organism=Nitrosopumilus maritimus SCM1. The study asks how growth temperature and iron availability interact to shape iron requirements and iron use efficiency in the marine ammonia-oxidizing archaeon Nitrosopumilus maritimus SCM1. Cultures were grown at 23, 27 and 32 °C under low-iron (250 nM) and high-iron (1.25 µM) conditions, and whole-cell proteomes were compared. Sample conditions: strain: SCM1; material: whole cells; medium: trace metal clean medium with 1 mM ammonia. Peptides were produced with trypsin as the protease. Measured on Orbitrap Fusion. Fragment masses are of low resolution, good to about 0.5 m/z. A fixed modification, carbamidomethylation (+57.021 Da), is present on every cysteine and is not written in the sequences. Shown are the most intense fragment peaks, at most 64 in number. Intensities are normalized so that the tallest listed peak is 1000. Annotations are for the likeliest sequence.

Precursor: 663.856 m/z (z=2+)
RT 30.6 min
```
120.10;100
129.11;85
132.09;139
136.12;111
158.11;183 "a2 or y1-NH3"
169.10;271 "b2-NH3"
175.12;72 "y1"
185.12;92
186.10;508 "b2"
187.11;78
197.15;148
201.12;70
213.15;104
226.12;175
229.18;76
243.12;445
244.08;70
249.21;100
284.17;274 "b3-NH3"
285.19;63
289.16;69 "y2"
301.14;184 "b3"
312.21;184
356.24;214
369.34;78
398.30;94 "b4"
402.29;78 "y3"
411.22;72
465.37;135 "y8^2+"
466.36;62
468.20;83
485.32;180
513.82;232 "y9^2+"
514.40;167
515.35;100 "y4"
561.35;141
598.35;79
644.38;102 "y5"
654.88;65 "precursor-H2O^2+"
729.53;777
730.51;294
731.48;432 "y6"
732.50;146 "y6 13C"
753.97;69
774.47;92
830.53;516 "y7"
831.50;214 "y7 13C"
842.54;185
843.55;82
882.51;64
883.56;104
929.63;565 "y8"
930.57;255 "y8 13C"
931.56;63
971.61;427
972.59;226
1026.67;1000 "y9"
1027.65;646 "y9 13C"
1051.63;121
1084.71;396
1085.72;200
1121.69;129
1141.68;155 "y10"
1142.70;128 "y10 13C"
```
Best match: NADPVVSEILNR (almost certain, 99%)
Mods: none
Chemical formula: C56H95N17O20
Backbone bonds with an ion: 10 of 11
Protein: 5-amino-6-(D-ribitylamino)uracil--L-tyrosine 4-hydroxyphenyl transferase (Nmar_0592, A9A359)
Residues: 11-22
Observed mass: 1325.697 Da